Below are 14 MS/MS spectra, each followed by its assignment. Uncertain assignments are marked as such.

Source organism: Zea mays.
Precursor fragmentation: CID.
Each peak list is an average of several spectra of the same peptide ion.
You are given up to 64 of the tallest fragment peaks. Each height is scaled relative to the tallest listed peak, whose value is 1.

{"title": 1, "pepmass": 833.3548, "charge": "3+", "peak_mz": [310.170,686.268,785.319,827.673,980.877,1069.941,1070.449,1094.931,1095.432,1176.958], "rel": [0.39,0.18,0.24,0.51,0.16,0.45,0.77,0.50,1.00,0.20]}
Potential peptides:
#1 GSSQPNDHYC[Carbamidomethyl]WMRPEDIDYK	0.60
Peak annotations: 310.17: y2+; 686.27: b7+; 785.32: y18+++; 827.67: precursor-NH3+++; 980.88: b16++; 1069.94: y16++; 1070.45: y16++ M+1; 1094.93: b18++; 1095.43: b18++ M+1

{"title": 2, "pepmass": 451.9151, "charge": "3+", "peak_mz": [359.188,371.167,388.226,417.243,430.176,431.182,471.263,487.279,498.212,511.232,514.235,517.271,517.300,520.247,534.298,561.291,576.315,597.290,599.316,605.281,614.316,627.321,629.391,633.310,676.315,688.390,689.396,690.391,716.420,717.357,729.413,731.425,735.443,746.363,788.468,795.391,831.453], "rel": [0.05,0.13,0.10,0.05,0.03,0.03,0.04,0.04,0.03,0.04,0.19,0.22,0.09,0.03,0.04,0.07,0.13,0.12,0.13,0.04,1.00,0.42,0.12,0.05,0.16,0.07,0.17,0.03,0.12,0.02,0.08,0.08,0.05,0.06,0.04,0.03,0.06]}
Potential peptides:
#1 GAKPC[Carbamidomethyl]ILPENVR	0.90
PTMs: carbamidomethylation on C5
Peak annotations: 371.17: internal-PC[Carbamidomethyl]I; 388.23: y3+; 514.24: b5+; 517.27: y4+; 597.29: y5-NH3+; 614.32: y5+; 627.32: b6+

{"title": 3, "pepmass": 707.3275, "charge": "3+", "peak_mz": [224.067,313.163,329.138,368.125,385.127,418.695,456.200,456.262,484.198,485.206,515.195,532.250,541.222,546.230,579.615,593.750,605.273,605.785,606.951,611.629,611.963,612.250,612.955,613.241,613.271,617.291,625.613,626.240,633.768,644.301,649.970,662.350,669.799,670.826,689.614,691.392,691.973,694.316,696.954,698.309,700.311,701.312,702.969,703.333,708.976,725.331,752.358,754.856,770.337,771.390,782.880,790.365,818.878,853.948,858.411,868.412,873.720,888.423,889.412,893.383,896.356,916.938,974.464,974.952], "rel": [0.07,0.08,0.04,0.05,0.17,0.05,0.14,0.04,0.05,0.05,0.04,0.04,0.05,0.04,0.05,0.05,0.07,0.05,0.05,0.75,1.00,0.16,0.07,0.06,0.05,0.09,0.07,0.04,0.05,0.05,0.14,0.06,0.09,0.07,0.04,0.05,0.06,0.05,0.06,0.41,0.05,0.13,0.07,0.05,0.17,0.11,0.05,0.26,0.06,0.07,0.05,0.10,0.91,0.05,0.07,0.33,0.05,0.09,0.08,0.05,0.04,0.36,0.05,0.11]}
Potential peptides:
#1 GDDPVGALGESQHSFGFGGTGK	0.90
PTMs: none
Peak annotations: 385.13: b4+; 456.20: a5+; 484.20: b5+; 541.22: b6+; 605.27: y12++; 611.63: y19+++; 611.96: y19+++ M+1; 612.25: b7+; 649.97: y20+++; 669.80: y13++; 698.31: y14++; 701.31: precursor-H2O+++; 725.33: b8+; 752.36: y8-H2O+; 754.86: y15++; 790.37: y16++; 818.88: y17++; 868.41: y18++; 893.38: b10-H2O+; 916.94: y19++; 974.46: y20++; 974.95: y20++ M+1

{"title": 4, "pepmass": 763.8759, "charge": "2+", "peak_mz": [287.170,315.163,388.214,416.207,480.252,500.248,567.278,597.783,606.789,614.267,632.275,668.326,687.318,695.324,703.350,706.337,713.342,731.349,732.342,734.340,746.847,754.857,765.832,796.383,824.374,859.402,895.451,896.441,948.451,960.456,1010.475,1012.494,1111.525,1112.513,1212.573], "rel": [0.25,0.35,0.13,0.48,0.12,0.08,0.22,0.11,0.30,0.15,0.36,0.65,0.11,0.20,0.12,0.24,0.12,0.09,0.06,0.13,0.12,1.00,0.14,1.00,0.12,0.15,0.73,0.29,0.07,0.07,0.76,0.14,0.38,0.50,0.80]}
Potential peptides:
#1 GTGVTTDVQTSYAAR	0.99
PTMs: none
Peak annotations: 287.17: a4+; 315.16: b4+; 388.21: a5+; 416.21: b5+; 480.25: y4+; 567.28: y5+; 597.78: y11-H2O++; 606.79: y11++; 614.27: b7-H2O+; 632.28: b7+; 668.33: y6+; 703.35: a8+; 713.34: b8-H2O+; 731.35: b8+; 732.34: b8+ M+1; 754.86: precursor-H2O++; 796.38: y7+; 859.40: b9+; 895.45: y8+; 896.44: y8+ M+1; 960.46: b10+; 1010.48: y9+; 1111.53: y10+; 1112.51: y10+ M+1; 1212.57: y11+

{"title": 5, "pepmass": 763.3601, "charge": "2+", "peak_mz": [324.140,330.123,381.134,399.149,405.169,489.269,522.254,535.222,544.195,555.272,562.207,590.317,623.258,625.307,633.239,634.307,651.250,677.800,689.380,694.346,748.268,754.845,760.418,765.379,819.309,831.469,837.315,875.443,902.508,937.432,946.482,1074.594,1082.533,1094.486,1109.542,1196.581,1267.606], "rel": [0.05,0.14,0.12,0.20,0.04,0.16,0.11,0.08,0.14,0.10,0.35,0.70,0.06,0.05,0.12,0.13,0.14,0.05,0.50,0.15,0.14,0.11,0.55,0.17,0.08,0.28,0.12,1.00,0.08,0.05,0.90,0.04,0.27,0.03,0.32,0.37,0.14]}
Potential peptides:
#1 EEASYADAVTTAAAR	0.99
PTMs: none
Peak annotations: 330.12: b3+; 399.15: b4-H2O+; 489.27: y5+; 555.27: y11++; 562.21: b5-H2O+; 590.32: y6+; 623.26: a6+; 625.31: y13-H2O++; 633.24: b6-H2O+; 634.31: y13++; 651.25: b6+; 689.38: y7+; 748.27: b7-H2O+; 760.42: y8+; 819.31: b8-H2O+; 837.32: b8+; 875.44: y9+; 946.48: y10+; 1109.54: y11+; 1196.58: y12+; 1267.61: y13+

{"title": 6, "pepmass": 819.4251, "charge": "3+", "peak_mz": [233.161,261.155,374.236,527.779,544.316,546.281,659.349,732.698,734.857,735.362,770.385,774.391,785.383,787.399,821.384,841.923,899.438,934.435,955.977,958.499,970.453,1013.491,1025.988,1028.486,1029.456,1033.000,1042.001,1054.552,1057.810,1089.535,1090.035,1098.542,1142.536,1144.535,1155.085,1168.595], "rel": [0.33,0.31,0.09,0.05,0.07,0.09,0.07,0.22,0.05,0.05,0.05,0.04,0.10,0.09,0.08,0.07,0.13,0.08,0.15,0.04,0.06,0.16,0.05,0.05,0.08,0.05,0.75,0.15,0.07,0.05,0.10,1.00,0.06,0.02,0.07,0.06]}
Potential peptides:
#1 FIIGDLDLTYHNPGIQDFIHK	0.99
PTMs: none
Peak annotations: 233.16: a2+; 261.16: b2+; 374.24: b3+; 527.78: y9++; 544.32: y4+; 546.28: b5+; 659.35: y5+; 732.70: y19+++; 734.86: y12++; 735.36: y12++ M+1; 770.39: y20+++; 774.39: b7+; 785.38: y13++; 787.40: y6+; 841.92: y14++; 899.44: b16++; 955.98: y16++; 1013.49: y17++; 1033.00: y18-H2O++; 1042.00: y18++; 1054.55: y9+; 1089.54: y19-H2O++; 1090.04: y19-NH3++; 1098.54: y19++; 1155.09: y20++; 1168.60: y10+

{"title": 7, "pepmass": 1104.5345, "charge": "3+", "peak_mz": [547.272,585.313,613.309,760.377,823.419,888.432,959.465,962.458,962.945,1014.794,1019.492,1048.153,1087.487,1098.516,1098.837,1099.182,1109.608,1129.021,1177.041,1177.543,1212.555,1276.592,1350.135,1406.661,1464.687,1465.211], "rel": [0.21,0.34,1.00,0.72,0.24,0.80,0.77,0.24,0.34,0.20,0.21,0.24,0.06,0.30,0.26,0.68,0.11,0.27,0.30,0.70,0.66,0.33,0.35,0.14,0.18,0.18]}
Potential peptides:
#1 GLVDN[Deamidated]LFQAPMGDGTHVAVLSSYDYISQGQK	0.90
PTMs: deamidation on N5
Protein: Ribulose bisphosphate carboxylase/oxygenase activase, chloroplastic (RCA1, Q9ZT00)
Position in protein: 86-116
Peak annotations: 547.27: y5+; 585.31: a6+; 613.31: b6+; 760.38: b7+; 823.42: y7+; 888.43: b8+; 959.47: b9+; 962.46: b19++; 962.95: b19++ M+1; 1014.79: y28+++; 1098.52: precursor-H2O+++; 1098.84: precursor-NH3+++; 1099.18: precursor-NH3+++ M+1; 1177.04: y22++; 1177.54: y22++ M+1; 1212.56: y23++; 1276.59: y24++; 1350.14: y25++; 1406.66: y26++

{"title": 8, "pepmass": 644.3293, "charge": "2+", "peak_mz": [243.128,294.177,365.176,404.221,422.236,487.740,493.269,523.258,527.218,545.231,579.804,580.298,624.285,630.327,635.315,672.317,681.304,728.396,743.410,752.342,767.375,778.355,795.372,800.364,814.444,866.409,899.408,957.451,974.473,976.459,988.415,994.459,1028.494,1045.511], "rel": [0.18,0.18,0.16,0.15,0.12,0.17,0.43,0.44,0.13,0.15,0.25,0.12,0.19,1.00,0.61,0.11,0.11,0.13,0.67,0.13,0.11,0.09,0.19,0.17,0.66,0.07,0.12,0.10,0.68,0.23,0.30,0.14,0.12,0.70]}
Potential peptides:
#1 ELAC[Carbamidomethyl]ALHAQFK	0.99
PTMs: carbamidomethylation on C4
Peak annotations: 243.13: b2+; 294.18: y2+; 404.22: y3-H2O+; 422.24: y3+; 487.74: y8++; 493.27: y4+; 523.26: y9++; 527.22: b5-H2O+; 545.23: b5+; 579.80: y10++; 580.30: y10++ M+1; 630.33: y5+; 635.32: precursor-H2O++; 743.41: y6+; 767.38: a7+; 795.37: b7+; 814.44: y7+; 866.41: b8+; 957.45: y8-NH3+; 974.47: y8+; 976.46: b9-H2O+; 994.46: b9+; 1028.49: y9-NH3+; 1045.51: y9+

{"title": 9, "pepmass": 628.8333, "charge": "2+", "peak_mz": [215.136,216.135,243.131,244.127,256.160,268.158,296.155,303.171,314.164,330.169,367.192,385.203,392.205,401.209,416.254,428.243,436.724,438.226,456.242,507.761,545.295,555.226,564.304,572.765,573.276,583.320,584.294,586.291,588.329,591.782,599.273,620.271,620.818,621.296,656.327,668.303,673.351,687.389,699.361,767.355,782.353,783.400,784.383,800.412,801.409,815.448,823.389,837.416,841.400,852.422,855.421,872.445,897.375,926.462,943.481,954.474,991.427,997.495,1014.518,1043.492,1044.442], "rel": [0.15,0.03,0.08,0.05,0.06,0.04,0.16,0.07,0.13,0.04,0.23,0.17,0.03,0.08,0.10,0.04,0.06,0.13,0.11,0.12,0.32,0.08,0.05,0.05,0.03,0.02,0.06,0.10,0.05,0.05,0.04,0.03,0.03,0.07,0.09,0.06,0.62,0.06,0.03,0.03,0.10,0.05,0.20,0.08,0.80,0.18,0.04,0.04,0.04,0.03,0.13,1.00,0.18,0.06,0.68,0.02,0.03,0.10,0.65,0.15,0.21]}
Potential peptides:
#1 ELAAAQQELQR	0.99
PTMs: none
Peak annotations: 215.14: a2+; 216.14: a2+ M+1; 243.13: b2+; 256.16: internal-LAA; 296.16: b3-H2O+; 303.17: y2+; 314.16: b3+; 367.19: b4-H2O+; 385.20: b4+; 392.21: y6-H2O++; 401.21: y6++; 416.25: y3+; 428.24: a5+; 436.72: y7++; 438.23: b5-H2O+; 456.24: b5+; 507.76: y9++; 545.30: y4+; 564.30: y10++; 584.29: b6+; 656.33: y5-NH3+; 673.35: y5+; 783.40: y6-H2O+; 784.38: y6-NH3+; 801.41: y6+; 823.39: b8-H2O+; 841.40: b8+; 855.42: y7-NH3+; 872.45: y7+; 926.46: y8-NH3+; 943.48: y8+; 954.47: b9+; 997.50: y9-NH3+; 1014.52: y9+

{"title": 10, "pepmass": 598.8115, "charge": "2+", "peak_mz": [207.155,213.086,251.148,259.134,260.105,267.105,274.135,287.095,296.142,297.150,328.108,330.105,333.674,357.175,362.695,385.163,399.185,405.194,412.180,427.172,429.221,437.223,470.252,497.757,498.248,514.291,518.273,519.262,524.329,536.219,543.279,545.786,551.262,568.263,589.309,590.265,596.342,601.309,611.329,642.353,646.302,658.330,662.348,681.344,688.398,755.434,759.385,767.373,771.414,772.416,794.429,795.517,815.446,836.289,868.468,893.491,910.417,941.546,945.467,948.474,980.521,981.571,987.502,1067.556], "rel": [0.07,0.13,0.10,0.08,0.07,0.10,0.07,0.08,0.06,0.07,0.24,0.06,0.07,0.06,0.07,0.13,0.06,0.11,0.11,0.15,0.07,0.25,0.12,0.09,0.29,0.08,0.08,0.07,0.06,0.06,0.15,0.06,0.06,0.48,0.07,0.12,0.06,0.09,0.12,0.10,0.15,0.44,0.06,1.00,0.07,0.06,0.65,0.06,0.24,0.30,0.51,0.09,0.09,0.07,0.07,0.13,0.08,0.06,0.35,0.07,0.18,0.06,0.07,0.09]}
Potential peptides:
#1 ESSVIIYETR	0.99
PTMs: none
Peak annotations: 259.13: y2-NH3+; 274.14: internal-SSV; 385.16: b4-H2O+; 405.19: y3+; 498.25: b5-H2O+; 568.26: y4+; 611.33: b6-H2O+; 681.34: y5+; 794.43: y6+; 893.49: y7+; 980.52: y8+; 1067.56: y9+

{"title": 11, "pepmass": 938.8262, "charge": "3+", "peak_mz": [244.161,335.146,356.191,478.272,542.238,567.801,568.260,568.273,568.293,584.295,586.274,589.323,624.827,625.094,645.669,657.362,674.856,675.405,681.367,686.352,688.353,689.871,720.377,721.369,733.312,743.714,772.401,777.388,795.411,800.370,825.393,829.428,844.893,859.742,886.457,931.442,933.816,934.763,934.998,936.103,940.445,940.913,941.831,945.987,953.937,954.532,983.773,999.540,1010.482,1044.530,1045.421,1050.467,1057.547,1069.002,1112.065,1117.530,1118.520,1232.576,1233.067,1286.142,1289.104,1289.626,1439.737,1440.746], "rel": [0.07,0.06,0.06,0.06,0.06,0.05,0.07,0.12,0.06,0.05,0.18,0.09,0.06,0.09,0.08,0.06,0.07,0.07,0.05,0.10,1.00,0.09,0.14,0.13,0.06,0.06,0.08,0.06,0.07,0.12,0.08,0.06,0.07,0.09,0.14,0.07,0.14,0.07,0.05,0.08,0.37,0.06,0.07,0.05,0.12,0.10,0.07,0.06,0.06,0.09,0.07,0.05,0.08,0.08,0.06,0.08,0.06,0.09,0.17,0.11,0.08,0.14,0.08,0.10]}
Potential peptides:
#1 GMDRPIVHLDLQPANILLDDNMVPK	0.90
PTMs: none
Peak annotations: 244.16: y2+; 688.35: b12++; 720.38: y13++; 772.40: b14++; 800.37: y7-H2O+; 829.43: b15++; 931.44: y8+; 945.99: y17-H2O++; 1044.53: y9+; 1117.53: b10-NH3+; 1118.52: b10-NH3+ M+1; 1286.14: b23++; 1439.74: y13+; 1440.75: y13+ M+1

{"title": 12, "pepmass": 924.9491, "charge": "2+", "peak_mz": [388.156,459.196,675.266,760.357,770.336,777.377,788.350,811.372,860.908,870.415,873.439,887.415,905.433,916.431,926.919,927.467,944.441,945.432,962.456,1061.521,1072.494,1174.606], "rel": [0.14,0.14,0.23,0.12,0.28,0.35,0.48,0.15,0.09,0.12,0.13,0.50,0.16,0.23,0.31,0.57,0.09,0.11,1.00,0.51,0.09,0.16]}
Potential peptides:
#1 GAVC[Carbamidomethyl]ADTIVGQGNTTAWK	0.99
PTMs: carbamidomethylation on C4
Peak annotations: 388.16: b4+; 459.20: b5+; 675.27: b7+; 760.36: y7-NH3+; 770.34: b8-H2O+; 777.38: y7+; 788.35: b8+; 811.37: y15++; 860.91: y16++; 887.42: b9+; 905.43: y8+; 916.43: precursor-NH3++; 944.44: b10+; 945.43: y9-NH3+; 962.46: y9+; 1061.52: y10+; 1072.49: b11+; 1174.61: y11+

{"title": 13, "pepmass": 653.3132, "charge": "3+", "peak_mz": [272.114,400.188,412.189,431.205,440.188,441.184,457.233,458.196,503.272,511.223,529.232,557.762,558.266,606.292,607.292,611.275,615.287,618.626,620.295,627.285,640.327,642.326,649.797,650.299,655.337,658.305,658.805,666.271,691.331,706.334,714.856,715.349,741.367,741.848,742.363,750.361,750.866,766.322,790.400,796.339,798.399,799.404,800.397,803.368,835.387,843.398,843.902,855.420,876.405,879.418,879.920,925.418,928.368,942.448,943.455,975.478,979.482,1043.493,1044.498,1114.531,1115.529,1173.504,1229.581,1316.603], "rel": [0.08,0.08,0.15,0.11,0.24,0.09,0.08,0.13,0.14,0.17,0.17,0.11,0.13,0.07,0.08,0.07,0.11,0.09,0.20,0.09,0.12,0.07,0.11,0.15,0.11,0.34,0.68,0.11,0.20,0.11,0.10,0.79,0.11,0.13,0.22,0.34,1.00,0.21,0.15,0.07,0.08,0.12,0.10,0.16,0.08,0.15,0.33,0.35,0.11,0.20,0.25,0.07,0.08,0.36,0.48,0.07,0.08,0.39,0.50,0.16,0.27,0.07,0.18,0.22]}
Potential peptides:
#1 EAAWAISN[Deamidated]ATSGGTHDQIK	0.98
PTMs: deamidation on N8
Peak annotations: 272.11: b3+; 400.19: internal-AAWA; 440.19: b4-H2O+; 441.18: b4-H2O+ M+1; 458.20: b4+; 503.27: y4+; 511.22: b5-H2O+; 529.23: b5+; 557.76: y11++; 558.27: y11++ M+1; 606.29: y12-H2O++; 615.29: y12++; 640.33: y5+; 642.33: b6+; 649.80: y13-H2O++; 650.30: y13-NH3++; 658.81: y13++; 706.33: y14-H2O++; 715.35: y14++; 741.37: y6+; 741.85: y15-H2O++; 742.36: y15-NH3++; 750.87: y15++; 798.40: y7+; 835.39: y16-NH3++; 843.90: y16++; 855.42: y8+; 879.42: y17++; 879.92: y17++ M+1; 925.42: y9-NH3+; 942.45: y9+; 1043.49: y10+; 1044.50: y10+ M+1; 1114.53: y11+; 1229.58: y12+; 1316.60: y13+

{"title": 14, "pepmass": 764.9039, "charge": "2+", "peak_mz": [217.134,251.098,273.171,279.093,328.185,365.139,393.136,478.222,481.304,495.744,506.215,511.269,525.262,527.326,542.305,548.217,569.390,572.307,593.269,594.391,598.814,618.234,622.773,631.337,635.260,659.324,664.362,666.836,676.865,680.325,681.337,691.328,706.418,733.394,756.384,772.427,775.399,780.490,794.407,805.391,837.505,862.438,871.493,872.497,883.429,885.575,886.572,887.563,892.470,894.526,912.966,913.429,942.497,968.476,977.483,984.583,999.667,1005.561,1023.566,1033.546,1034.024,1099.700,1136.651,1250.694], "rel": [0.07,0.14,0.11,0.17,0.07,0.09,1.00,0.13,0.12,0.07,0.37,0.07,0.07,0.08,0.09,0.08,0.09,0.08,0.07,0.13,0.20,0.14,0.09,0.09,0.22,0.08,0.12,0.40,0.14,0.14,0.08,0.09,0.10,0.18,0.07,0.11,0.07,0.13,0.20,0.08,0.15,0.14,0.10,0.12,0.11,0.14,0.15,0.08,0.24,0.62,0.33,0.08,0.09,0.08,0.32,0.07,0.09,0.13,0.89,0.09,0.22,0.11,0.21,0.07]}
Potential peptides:
#1 DYNIEGGSVLHLVL	0.99
PTMs: none
Peak annotations: 251.10: a2+; 279.09: b2+; 365.14: a3+; 393.14: b3+; 478.22: a4+; 481.30: y4+; 506.22: b4+; 593.27: b11++; 594.39: y5+; 618.23: b5-NH3+; 635.26: b5+; 756.38: precursor-NH3++; 780.49: y7+; 837.51: y8+; 894.53: y9+; 1005.56: y10-H2O+; 1023.57: y10+; 1136.65: y11+; 1250.69: y12+